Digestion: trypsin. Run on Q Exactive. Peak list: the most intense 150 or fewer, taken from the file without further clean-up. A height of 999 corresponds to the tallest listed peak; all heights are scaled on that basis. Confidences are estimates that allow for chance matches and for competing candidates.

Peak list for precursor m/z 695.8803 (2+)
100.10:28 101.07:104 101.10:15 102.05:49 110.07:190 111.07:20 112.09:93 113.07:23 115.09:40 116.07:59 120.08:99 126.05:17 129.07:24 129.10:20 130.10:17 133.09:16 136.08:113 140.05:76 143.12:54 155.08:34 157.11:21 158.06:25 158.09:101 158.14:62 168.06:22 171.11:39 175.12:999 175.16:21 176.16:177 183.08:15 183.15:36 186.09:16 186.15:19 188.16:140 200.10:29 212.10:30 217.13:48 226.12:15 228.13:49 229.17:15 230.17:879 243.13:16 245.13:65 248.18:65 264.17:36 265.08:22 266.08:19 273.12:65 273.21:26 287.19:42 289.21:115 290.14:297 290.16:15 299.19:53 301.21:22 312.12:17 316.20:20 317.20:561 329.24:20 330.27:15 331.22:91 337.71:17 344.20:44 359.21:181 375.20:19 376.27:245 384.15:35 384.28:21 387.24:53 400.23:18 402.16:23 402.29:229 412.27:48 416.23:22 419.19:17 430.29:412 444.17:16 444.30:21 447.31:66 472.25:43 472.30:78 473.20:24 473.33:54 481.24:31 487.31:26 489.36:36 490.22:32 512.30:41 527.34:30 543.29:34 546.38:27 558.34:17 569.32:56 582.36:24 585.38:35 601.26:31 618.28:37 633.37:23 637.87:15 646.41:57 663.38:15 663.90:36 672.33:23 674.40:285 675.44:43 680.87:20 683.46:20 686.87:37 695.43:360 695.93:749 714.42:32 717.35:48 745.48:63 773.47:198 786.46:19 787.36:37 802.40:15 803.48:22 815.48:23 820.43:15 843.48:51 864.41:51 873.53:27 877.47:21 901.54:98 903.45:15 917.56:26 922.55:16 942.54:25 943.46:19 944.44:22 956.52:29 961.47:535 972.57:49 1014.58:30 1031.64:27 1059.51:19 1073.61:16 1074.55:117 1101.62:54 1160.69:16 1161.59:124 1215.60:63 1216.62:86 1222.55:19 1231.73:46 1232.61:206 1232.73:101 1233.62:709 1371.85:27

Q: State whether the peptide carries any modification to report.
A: The answer is yes: a TMT 6/10/11-plex tag on the N-terminus.

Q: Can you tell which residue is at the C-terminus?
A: Arginine [R].

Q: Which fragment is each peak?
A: 175.12 y1 +R; 290.14 y2 +D; 419.19 y3 +E; 490.22 y4 +A; 618.28 y5 +Q; 717.35 y6 +V; 864.41 y7 +F; 961.47 y8 +P; 481.24 y8++; 1074.55 y9 +L; 317.20 b1 +(+229.16)-S; 430.29 b2 +L; 527.34 b3 +P; 674.40 b4 +F; 773.47 b5 +V; 901.54 b6 +Q; 972.57 b7 +A; 1101.62 b8 +E; 157.11 y1-H2O; 158.09 y1-NH3; 273.12 y2-NH3; 402.16 y3-NH3; 473.20 y4-NH3; 601.26 y5-NH3; 943.46 y8-H2O; 944.44 y8-NH3; 412.27 b2-H2O; 289.21 a1; 402.29 a2; 646.41 a4; 745.48 a5; 873.53 a6; 1073.61 a8; 686.87 precursor-H2O++; 200.10 QA internal; 217.13 PF-CO internal; 228.13 VQ internal; 245.13 PF internal; 344.20 PFV internal; 375.20 FVQ internal; 444.17 QAED internal; 472.25 PFVQ internal; 543.29 PFVQA internal; 672.33 PFVQAE internal; 101.07 Imm-Q; 102.05 Imm-E; 112.09 Imm-R-NH3; 120.08 Imm-F; 230.17 tag ion

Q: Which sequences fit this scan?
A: (+229.16)-SLPFVQAEDR [99%]

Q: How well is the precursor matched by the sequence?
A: The calculated m/z comes out at 695.8800, for an error of +0.4 ppm.